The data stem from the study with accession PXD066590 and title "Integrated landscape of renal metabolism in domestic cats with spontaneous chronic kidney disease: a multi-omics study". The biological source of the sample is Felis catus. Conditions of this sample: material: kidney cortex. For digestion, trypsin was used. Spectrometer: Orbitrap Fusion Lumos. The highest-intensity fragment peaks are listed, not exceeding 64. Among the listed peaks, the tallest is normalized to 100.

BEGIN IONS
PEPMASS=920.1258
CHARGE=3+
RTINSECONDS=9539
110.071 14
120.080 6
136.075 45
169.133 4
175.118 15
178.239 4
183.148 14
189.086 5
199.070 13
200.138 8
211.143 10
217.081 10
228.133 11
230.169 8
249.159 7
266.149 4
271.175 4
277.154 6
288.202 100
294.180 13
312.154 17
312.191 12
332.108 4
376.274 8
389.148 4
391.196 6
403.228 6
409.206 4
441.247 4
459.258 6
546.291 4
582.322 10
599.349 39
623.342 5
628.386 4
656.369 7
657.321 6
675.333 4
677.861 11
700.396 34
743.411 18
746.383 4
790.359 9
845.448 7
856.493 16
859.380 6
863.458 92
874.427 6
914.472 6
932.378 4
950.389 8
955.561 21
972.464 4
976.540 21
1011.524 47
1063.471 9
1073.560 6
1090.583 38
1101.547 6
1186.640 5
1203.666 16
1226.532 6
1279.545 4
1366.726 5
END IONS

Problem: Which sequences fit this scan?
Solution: ESIPLTFSEDC(+57.02)LYLNIYTPVDLR - confident, 99%

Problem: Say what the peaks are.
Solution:
  288.20 y2
  863.46 y7
  136.08 imm. Y
  599.35 y5
  1090.58 y9
  700.40 y6
  976.54 y8
  312.15 b3-H2O
  1203.67 y10
  175.12 y1
  183.15 int(IP-CO)
  294.18 int(PLT-H2O)
  199.07 b2-H2O
  312.19 int(PLT)
  228.13 int(LN)
  211.14 int(IP)
  582.32 y5-NH3
  217.08 b2
  200.14 int(LN-CO)
  249.16 int(LY-CO)
  845.45 y7-H2O
  120.08 imm. F
  403.23 y3
  1073.56 y9-NH3
  277.15 int(LY)
  459.26 int(PLTF)
  391.20 int(YLN)
  1186.64 y10-NH3
  1366.73 y11
  189.09 a2
  623.34 b6-H2O
  271.18 y2-NH3
  409.21 b4-H2O
  332.11 int(SED)
  1279.55 b11
  389.15 int(DC(+57.02)L)
  546.29 int(PLTFS)
  675.33 int(PLTFSE)

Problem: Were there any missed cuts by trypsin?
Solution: None were missed.

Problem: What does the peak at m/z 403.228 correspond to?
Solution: Identity of m/z 403.228: y3 - the last 3 residues (DLR), charge 1+.